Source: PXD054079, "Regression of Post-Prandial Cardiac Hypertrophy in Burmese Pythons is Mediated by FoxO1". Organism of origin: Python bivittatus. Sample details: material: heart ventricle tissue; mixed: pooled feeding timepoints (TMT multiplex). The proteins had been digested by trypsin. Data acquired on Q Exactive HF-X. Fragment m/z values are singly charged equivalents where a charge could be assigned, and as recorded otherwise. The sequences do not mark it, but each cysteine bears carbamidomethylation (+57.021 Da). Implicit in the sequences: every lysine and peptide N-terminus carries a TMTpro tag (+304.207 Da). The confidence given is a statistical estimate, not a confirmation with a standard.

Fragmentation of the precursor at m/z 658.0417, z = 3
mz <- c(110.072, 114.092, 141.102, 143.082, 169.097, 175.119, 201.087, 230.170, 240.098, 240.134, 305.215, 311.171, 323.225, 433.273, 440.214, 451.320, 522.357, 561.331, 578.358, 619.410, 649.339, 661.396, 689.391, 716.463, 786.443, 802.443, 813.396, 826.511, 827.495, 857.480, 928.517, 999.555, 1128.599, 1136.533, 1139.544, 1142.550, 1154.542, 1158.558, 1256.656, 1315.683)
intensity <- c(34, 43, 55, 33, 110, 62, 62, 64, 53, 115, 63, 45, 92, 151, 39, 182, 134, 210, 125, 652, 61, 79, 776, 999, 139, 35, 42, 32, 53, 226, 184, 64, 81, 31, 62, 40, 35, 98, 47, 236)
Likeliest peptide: QQQPAAAEQPPAK (firm, 99%)
Mods: only the fixed ones
Molecular formula: C74[13C]14H144N20[15N]4O26
Error: -0.1 ppm
Share of listed intensity explained: 80%
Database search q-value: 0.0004
Organism: Python bivittatus
Observed mass: 1971.103 Da
Order not fixed by the main ion series: none
Annotation:
  716.463 y4
  689.391 b3
  619.410 y3
  857.480 b5
  561.331 b2
  928.517 b6
  451.320 y1
  433.273 b1
  786.443 b4
  522.357 y2
  240.134 int(PAA)
  169.097 int(PA)
  1128.599 b8
  661.396 a3
  999.555 b7
  305.215 intact tag
  201.087 int(AE)
  141.102 int(PA-CO)
  827.495 y5-NH3
  1256.656 b9
  311.171 int(PAAA)
  440.214 int(PAAAE)
  143.082 int(AA)